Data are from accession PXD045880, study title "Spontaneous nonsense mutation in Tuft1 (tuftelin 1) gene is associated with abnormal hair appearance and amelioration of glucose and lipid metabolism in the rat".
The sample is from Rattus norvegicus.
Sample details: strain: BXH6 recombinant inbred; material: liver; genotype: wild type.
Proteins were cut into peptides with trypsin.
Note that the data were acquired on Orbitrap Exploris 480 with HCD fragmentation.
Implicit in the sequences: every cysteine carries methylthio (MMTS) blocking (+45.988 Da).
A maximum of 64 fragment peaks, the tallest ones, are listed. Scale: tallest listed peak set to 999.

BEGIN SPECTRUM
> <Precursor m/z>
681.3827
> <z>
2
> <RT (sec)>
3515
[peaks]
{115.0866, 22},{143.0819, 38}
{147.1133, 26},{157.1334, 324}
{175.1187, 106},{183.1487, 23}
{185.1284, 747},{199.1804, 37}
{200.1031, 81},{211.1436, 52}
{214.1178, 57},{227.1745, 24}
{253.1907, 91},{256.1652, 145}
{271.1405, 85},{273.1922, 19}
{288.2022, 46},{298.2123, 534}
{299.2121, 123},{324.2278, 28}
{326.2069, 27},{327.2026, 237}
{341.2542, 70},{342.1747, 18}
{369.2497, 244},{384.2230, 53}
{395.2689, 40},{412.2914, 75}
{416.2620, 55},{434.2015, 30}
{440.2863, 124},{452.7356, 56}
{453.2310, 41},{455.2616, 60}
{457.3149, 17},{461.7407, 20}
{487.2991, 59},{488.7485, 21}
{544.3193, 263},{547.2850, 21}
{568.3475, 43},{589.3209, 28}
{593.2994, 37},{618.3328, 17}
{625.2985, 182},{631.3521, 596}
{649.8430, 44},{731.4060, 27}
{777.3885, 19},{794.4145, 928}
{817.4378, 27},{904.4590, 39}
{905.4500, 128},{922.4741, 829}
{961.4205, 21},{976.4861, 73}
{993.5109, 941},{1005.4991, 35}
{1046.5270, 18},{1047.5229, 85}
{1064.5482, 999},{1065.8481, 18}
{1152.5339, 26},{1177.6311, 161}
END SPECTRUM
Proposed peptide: ALIAAQYSGAQIR
Estimated probability: 99%
Calculated mass: 1360.7463 Da | Precursor error: +3.3 ppm | Bonds covered: 11 of 12 | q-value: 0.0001 | Observed mass: 1360.751 Da | Stretches of unproven order: A1-L2
Identified fragments: 175.1187 (y1) | 288.2022 (y2) | 416.2620 (y3) | 487.2991 (y4) | 544.3193 (y5) | 631.3521 (y6) | 794.4145 (y7) | 922.4741 (y8) | 461.7407 (y8 2+) | 993.5109 (y9) | 1064.5482 (y10) | 1177.6311 (y11) | 589.3209 (y11 2+) | 185.1284 (b2) | 298.2123 (b3) | 369.2497 (b4) | 440.2863 (b5) | 568.3475 (b6) | 731.4060 (b7) | 777.3885 (y7-NH3) | 904.4590 (y8-H2O) | 905.4500 (y8-NH3) | 452.7356 (y8-H2O 2+) | 453.2310 (y8-NH3 2+) | 976.4861 (y9-NH3) | 488.7485 (y9-NH3 2+) | 1047.5229 (y10-NH3) | 157.1334 (a2) | 341.2542 (a4) | 412.2914 (a5) | 115.0866 (AA-CO internal) | 143.0819 (AA internal) | 199.1804 (LI-CO internal) | 200.1031 (AQ internal) | 227.1745 (LI internal) | 256.1652 (IAA internal) | 271.1405 (AAQ internal) | 384.2230 (IAAQ internal) | 434.2015 (AAQY internal)